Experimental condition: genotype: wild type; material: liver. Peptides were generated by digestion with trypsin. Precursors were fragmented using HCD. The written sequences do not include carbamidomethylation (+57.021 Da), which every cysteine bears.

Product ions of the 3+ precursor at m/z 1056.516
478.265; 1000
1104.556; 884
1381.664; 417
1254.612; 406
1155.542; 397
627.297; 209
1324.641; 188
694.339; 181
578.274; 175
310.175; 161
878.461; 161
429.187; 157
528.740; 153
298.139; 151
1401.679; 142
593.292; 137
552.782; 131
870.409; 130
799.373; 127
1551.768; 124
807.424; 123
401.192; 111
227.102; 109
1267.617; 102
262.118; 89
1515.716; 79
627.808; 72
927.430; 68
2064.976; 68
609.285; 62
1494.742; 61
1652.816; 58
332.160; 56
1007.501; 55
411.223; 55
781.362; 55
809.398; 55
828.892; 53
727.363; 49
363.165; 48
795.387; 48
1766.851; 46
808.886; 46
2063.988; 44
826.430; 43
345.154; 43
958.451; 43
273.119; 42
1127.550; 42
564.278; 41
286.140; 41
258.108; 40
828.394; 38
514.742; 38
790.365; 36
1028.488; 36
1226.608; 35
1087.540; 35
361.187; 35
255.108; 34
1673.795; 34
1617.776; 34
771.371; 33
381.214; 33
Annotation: 310.175 y2 +YK | 381.214 y3 +A | 478.265 y4 +P | 593.292 y5 +D | 694.339 y6 +T | 807.424 y7 +L | 878.461 y8 +A | 1007.501 y9 +E | 1104.556 y10 +P | 552.782 y10^2+ | 1267.617 y11 +Y | 1324.641 y12 +G | 1381.664 y13 +G | 1494.742 y14 +L | 1551.768 y15 +G | 1652.816 y16 +T | 1766.851 y17 +N | 429.187 b4 | 799.373 b8 | 870.409 b9 +A | 927.430 b10 +G | 528.740 b11^2+ +E | 1155.542 b12 +V | 578.274 b12^2+ | 1254.612 b13 +V | 627.808 b13^2+ | 1401.679 b14 +F | 1515.716 b15 +N | 808.886 b16^2+ +T | 1673.795 b17 +G | 2063.988 b21 | 781.362 b8-18 | 828.394 b17-18^2+ | 828.892 b17-17^2+ | 401.192 a4 | 1127.550 a12 | 1226.608 a13 | 227.102 int PE | 255.108 int NTG-18 | 258.108 int AGE | 262.118 int FN | 273.119 int NTG | 286.140 int GEV | 298.139 int PEA | 332.160 int PAY | 345.154 int FNT-18 | 361.187 int VFN | 363.165 int FNT | 411.223 int PEAL | 627.297 int PEALTD | 2064.976 b21 iso1
Sequence: SFGHPSSVAGEVVFNTGLGGYPEALTDPAYK (near certain, 99%)
Modifications: none; Chemical formula: C144H211N35O46; Intensity explained: 93%; Cleavages seen: 23 of 30; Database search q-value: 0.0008; Peptide ends: one end was not made by the enzyme; Stretches of unproven order: S1-H4, P5-V8, Y30-K31